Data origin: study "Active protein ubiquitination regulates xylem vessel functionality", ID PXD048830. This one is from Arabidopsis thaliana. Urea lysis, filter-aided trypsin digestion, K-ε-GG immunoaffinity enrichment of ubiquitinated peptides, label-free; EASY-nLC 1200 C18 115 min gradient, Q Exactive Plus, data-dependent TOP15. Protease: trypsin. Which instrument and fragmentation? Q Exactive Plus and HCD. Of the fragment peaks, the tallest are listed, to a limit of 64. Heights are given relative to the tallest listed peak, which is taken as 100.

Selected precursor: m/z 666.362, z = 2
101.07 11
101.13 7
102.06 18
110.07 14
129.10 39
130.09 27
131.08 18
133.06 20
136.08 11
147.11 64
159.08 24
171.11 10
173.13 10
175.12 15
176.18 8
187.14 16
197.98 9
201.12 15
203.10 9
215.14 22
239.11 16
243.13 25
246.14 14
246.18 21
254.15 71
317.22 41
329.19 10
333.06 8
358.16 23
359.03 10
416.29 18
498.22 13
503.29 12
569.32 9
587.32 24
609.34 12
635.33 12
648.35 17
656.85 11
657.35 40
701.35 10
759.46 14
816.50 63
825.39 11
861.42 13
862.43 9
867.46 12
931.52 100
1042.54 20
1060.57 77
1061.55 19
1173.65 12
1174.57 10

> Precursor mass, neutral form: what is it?
M = (m/z − 1.00728) × 2 = 1330.709 Da.

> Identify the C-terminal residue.
K = lysine.

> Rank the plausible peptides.
GTLEDGTK[+114.0429]VAVK
Probability: 99%
Competing matches: none

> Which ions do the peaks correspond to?
m/z 147.11: y_1 +K
m/z 246.18: y_2 +V
m/z 317.22: y_3 +A
m/z 416.29: y_4 +V
m/z 816.50: y_7 +GTK[+114.0429]
m/z 931.52: y_8 +D
m/z 1060.57: y_9 +E
m/z 1173.65: y_10 +L
m/z 587.32: y_10 2+
m/z 159.08: b_2 +GT
m/z 129.10: y_1-H2O
m/z 130.09: y_1-NH3
m/z 1042.54: y_9-H2O
m/z 254.15: b_3-H2O
m/z 498.22: b_5-H2O
m/z 131.08: a_2
m/z 657.35: precursor-H2O 2+
m/z 171.11: internal-VA
m/z 187.14: internal-TL-CO
m/z 215.14: internal-TL
m/z 243.13: internal-LE
m/z 358.16: internal-LED
m/z 102.06: immonium E

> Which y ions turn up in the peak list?
y1, y2, y3, y4, y7, y8, y9 and y10.

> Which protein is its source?
Receptor-like protein kinase THESEUS 1 (THE1, Q9LK35), residues 527 to 538 (shared; other genes: 2).

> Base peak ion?
Ion y_8 is the peak at m/z 931.52: the last 8 residues (DGTKVAVK), charge 1+.

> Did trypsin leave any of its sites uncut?
The peptide contains none.